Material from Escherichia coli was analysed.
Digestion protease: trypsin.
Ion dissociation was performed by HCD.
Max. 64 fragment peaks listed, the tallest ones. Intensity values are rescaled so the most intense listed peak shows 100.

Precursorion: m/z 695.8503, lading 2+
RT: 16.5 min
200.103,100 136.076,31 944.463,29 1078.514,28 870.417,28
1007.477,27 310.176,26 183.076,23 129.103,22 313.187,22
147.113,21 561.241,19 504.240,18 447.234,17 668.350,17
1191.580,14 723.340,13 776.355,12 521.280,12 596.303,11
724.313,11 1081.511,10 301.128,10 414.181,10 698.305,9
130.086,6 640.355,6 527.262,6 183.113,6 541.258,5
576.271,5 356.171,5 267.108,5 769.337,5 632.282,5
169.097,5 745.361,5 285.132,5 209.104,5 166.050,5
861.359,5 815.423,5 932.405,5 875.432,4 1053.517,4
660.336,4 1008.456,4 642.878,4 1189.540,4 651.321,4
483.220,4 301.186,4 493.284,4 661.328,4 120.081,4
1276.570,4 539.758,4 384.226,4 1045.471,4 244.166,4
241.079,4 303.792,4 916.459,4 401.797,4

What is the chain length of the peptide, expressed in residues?
It has 11 residues.

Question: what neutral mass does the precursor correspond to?
1389.686 Da = 2 × (m/z − 1.00728).

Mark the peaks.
{"y1+": 147.11, "y2+": 310.18, "y3+": 447.23, "y4+": 576.27, "y5+": 723.34, "y6+": 870.42, "y7+": 1007.48, "y7++": 504.24, "y8+": 1078.51, "y8++": 539.76, "y9+": 1191.58, "y9++": 596.30, "y10++": 660.34, "b2+": 200.10, "b3+": 313.19, "b4+": 384.23, "b5+": 521.28, "b6+": 668.35, "b7+": 815.42, "b8+": 944.46, "b9+": 1081.51, "b9++": 541.26, "y1-H2O+": 129.10, "y1-NH3+": 130.09, "b2-NH3+": 183.08, "b6-NH3+": 651.32, "a6+": 640.36, "internal-AH": 209.10, "internal-EH": 267.11, "internal-HF": 285.13, "internal-HY": 301.13, "internal-AHF": 356.17, "internal-HFFE": 561.24, "Imm-F": 120.08, "Imm-Y": 136.08}

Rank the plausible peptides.
AQIAHFFEHYK
Match probability: 0.99